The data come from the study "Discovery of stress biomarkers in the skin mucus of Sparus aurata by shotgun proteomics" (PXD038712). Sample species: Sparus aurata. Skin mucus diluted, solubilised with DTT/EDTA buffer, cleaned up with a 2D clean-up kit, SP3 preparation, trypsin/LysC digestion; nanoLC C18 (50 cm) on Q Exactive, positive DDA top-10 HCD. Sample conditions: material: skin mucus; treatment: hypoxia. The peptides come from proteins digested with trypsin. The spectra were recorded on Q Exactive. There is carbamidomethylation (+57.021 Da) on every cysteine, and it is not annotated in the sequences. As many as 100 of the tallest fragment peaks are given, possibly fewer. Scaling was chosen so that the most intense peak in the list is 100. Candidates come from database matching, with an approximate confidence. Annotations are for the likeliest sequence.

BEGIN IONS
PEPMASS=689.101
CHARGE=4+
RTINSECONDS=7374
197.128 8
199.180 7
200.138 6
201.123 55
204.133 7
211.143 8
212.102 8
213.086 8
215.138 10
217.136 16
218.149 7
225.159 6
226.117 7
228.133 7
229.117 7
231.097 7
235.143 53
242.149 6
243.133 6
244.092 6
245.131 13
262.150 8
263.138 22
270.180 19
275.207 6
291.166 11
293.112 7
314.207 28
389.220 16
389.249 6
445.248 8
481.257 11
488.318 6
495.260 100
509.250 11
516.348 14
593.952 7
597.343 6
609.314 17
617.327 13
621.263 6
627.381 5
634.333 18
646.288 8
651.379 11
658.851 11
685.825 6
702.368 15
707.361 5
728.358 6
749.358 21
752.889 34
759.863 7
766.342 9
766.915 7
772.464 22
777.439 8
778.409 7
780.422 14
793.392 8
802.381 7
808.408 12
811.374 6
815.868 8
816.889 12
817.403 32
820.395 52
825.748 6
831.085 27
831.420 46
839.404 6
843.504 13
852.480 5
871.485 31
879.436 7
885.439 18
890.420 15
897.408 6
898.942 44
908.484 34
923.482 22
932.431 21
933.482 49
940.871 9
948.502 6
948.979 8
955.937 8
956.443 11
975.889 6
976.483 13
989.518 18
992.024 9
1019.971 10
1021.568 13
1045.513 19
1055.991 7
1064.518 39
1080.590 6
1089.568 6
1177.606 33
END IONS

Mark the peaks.
275.207 y2 | 516.348 y5 | 772.464 y8 | 843.504 y9 | 923.482 y17^2+ | 707.361 y19^3+ | 793.392 y21^3+ | 831.085 y22^3+ | 885.439 y23^3+ | 263.138 b2 | 816.889 b13^2+ | 890.420 b14^2+ | 593.952 b14^3+ | 955.937 b15^2+ | 1019.971 b17^2+ | 627.381 y6-NH3 | 235.143 a2 | 242.149 int GAL | 831.420 y22^3+ isotope | 956.443 b15^2+ isotope

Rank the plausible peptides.
VYLEEHHPDRVQEFMAGAQGALKK
Certainty: firm

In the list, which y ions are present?
y2, y5, y8, y9, y17, y19, y21, y22 and y23.

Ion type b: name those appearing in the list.
b2, b13, b14, b15 and b17.

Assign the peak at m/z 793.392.
The peak at m/z 793.392 comes from y21^3+, that is, the last 21 residues (EEHHPDRVQEFMAGAQGALKK), charge 3+.